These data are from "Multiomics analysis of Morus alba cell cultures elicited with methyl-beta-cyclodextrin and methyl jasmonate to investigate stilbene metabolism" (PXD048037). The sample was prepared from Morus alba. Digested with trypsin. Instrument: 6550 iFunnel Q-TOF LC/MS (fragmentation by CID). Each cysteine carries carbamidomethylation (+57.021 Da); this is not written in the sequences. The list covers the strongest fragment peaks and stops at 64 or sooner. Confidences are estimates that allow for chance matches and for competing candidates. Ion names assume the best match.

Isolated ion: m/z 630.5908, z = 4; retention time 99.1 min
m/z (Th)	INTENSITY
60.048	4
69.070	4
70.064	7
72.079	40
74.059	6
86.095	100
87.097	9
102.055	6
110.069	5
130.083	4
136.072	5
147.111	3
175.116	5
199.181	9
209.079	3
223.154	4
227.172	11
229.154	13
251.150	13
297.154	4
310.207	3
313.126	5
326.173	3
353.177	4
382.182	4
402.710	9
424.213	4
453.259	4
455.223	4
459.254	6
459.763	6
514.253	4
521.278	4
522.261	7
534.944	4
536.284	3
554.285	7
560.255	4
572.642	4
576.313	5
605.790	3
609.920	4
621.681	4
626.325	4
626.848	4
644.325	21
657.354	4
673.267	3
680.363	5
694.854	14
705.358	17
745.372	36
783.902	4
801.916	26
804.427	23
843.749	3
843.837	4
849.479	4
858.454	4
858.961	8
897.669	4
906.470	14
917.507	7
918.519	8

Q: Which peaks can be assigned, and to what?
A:
- y1, 175.12
- y8, 906.47
- y9++, 522.26
- y11++, 644.33
- y12++, 694.85
- y13++, 745.37
- y14++, 801.92
- y14+++, 534.94
- y15++, 858.45
- y15+++, 572.64
- b2, 251.15
- b5, 576.31
- b6, 705.36
- b6++, 353.18
- b7, 804.43
- b7++, 402.71
- b8, 917.51
- b8++, 459.25
- a2, 223.15
- prec-NH3++++, 626.33
- internal LI-CO, 199.18
- internal LI, 227.17
- internal IPD, 326.17
- immonium P, 70.06
- immonium V, 72.08
- immonium T, 74.06
- immonium L/I, 86.10
- immonium E, 102.06
- immonium H, 110.07
- immonium L/I M+1, 87.10

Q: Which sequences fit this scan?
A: HIPDLEVLITTPFHPAYVTAER (99%)

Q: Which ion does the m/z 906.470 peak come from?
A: At m/z 906.470 the ion is y8, which denotes the last 8 residues (PAYVTAER), charge 1+.

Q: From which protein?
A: Formate dehydrogenase, mitochondrial (L484_008428, W9SX88, Morus notabilis), residues 91 to 112.

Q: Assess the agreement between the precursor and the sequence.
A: The theoretical m/z is 630.5878, which gives an error of +4.8 ppm.